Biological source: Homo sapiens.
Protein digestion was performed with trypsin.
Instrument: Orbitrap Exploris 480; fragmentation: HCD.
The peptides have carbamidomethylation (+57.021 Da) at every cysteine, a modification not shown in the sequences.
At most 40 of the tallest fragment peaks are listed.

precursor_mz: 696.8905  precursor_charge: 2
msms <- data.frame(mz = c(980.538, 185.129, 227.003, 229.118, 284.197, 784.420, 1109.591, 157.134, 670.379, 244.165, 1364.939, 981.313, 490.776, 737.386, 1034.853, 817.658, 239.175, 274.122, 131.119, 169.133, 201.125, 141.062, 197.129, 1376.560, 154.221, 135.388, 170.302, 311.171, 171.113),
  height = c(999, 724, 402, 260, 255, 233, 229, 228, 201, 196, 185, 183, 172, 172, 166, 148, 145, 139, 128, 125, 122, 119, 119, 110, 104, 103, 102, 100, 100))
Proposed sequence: IAVEPVNPSELPK
Match probability: 0.99
Lower-ranked matches: none
Modifications: none | Calculated mass: 1391.7660 Da | Bonds covered: 6 of 12 | Taxon: Homo sapiens | Neutral mass: 1391.766 Da
Fragment annotation: 157.13 a2, 169.13 internal PV-28, 171.11 internal AV, 185.13 b2, 197.13 internal PV, 201.13 internal VE-28, 229.12 internal VE, 244.17 y2, 284.20 b3, 311.17 internal PVN, 490.78 y9(2+), 670.38 y6, 784.42 y7, 980.54 y9, 1109.59 y10